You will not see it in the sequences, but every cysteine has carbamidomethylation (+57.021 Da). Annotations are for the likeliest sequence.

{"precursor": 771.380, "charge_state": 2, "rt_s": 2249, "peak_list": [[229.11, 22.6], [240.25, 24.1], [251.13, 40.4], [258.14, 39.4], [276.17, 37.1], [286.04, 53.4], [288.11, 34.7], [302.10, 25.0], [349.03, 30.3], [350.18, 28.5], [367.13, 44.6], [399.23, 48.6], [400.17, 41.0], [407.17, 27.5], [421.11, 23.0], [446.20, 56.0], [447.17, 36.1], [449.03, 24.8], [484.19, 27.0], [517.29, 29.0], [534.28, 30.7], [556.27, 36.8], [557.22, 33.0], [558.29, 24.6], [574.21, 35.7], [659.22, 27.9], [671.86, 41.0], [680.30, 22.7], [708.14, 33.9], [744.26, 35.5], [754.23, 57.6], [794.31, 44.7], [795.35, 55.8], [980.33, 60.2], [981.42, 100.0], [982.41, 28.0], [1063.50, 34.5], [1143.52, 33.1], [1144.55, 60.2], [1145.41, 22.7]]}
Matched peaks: {"276.17": "y2", "399.23": "b4", "446.20": "y4", "574.21": "y5", "794.31": "y7", "980.33": "y9", "1143.52": "y10"}
Candidates:
1) IGLDYGEGYQGIEK - 90%
Modifications: none
Molecular formula: C69H104N16O24
Monoisotopic mass: 1540.7409 Da
Matched intensity: 21%
From protein: Polyketide synthase PksM (pksM, P40872)
Measured neutral mass: 1540.745 Da

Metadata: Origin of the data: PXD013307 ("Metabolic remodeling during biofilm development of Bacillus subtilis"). Source organism: Bacillus subtilis subsp. subtilis NCIB 3610 = ATCC 6051 = DSM 10. The sample: strain: NCIB 3610; material: pellicle biofilm cells; time: 28 h. The peptides result from digestion with trypsin. The data were collected using HCD fragmentation. Fragment tolerance: 0.5 m/z.